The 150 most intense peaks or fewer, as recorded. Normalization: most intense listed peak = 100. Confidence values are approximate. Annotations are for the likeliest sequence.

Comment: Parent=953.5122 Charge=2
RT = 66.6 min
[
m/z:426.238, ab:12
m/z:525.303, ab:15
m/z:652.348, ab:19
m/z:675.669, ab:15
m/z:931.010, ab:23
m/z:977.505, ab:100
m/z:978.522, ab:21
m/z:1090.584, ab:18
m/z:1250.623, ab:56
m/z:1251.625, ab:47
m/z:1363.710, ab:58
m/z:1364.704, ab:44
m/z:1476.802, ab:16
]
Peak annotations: b6-H2O 525.303, y5 652.348, y8 977.505, y9 1090.584, y10 1250.623, y10 isotope 1251.625, y11 1363.710, y11 isotope 1364.704, y12 1476.802
Possible sequences:
- VGVSSILC(cam)LPDLFFNPK - probable
Formula: C89H140N20O24S | Precursor error: +1.5 ppm | Explained intensity: 84% | Cleavages seen: 6 of 16 | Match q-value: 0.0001 | Protein match: N-acetylneuraminate lyase (NEZAVI_LOCUS11825, A0A9P0HJI6) | Residues: 103-119 | Protein's organism: Nezara viridula | Precursor neutral mass: 1905.010 Da | Order not shown by the fragments: V1-S5, P10-L12, F13-K17

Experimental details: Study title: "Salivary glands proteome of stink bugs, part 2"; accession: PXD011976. Derived from Nezara viridula. Sample details: material: salivary glands; sex and stage: mature female; extract: soluble protein extract, trypsin digest. Cleaved with trypsin. The peptides were measured on Q Exactive Plus.